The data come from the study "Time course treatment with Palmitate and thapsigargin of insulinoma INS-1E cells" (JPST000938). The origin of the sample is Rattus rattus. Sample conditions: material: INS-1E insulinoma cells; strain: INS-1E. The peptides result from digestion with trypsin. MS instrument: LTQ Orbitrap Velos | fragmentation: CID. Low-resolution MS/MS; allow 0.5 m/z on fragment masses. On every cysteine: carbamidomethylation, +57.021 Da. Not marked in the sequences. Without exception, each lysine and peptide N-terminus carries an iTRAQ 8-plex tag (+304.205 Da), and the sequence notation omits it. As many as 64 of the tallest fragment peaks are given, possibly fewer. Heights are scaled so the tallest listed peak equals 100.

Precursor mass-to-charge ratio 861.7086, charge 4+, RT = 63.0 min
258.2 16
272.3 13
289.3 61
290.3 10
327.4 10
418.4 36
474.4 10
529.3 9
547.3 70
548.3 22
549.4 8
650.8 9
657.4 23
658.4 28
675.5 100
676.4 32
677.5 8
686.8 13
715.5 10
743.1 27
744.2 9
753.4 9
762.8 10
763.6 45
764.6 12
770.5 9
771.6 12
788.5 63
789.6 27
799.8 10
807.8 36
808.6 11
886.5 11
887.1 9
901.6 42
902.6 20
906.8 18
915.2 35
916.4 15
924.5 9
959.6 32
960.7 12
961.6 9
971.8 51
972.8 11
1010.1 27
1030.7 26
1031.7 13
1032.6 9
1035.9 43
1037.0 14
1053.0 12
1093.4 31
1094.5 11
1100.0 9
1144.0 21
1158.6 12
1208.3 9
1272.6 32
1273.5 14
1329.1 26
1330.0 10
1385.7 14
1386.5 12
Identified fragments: 289.3 is y2 +NR, 547.3 is y4 +EE, 675.5 is y5 +Q, 788.5 is y6 +L, 901.6 is y7 +L, 1030.7 is y8 +E, 1158.6 is y9 +Q, 686.8 is b7++, 807.8 is b9++ +LE, 915.2 is b11++ +SQ, 971.8 is b12++ +L, 1035.9 is b13++ +Q, 1093.4 is b14++ +D, 1144.0 is b15++ +T, 1272.6 is b17++ +QE, 1329.1 is b18++ +L, 1385.7 is b19++ +L, 272.3 is y2-NH3, 529.3 is y4-H2O, 657.4 is y5-H2O, 658.4 is y5-NH3, 770.5 is y6-H2O, 418.4 is b1 or y3, 743.1 is b8++ or y12-H2O++, 548.3 is y4 M+1, 676.4 is y5 M+1, 789.6 is y6 M+1, 902.6 is y7 M+1, 1031.7 is y8 M+1
Best match: LTKDFSALESQLQDTQELLQEENR
Est. probability: 99%
Theoretical neutral mass: 3442.8041 Da; Neutral mass: 3442.805 Da; Residues whose order the peaks leave open: L1-A7, L8-E9, S10-Q11, N23-R24